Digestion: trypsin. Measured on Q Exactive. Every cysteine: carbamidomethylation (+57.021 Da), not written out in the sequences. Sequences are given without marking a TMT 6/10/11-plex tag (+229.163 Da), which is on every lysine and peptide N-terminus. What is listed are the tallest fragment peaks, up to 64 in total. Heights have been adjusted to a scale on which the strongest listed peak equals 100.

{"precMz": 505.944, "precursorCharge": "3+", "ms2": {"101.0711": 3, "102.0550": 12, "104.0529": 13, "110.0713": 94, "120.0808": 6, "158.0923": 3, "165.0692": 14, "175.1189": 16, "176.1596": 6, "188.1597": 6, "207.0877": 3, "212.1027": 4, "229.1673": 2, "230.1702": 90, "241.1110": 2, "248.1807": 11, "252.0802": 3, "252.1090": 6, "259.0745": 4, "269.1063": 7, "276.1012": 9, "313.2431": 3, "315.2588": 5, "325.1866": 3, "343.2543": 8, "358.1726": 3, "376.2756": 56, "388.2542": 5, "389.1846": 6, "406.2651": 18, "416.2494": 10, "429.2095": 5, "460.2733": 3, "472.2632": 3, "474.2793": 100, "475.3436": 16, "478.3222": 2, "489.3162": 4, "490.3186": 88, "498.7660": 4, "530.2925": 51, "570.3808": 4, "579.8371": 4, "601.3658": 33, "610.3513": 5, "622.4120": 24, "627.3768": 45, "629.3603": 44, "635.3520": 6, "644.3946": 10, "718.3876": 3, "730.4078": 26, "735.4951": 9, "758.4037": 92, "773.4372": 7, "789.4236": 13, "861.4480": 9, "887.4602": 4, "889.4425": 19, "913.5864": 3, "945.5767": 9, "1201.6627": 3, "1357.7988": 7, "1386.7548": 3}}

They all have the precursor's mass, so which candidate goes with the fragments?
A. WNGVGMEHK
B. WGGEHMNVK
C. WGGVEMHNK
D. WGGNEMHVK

Chosen: C (WGGVEMHNK). Matched b and y ions per candidate: 3 for A, 4 for B, 9 for C and 4 for D.

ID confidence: 0.99
Peak identities: 376.2756 -> y1, 490.3186 -> y2, 627.3768 -> y3, 887.4602 -> y5, 416.2494 -> b1, 530.2925 -> b3, 629.3603 -> b4, 758.4037 -> b5, 889.4425 -> b6, 610.3513 -> y3-17, 388.2542 -> a1, 601.3658 -> a4, 730.4078 -> a5, 861.4480 -> a6, 241.1110 -> internal MH-28, 252.1090 -> internal HN, 269.1063 -> internal MH, 102.0550 -> immonium E, 104.0529 -> immonium M, 110.0713 -> immonium H, 230.1702 -> whole tag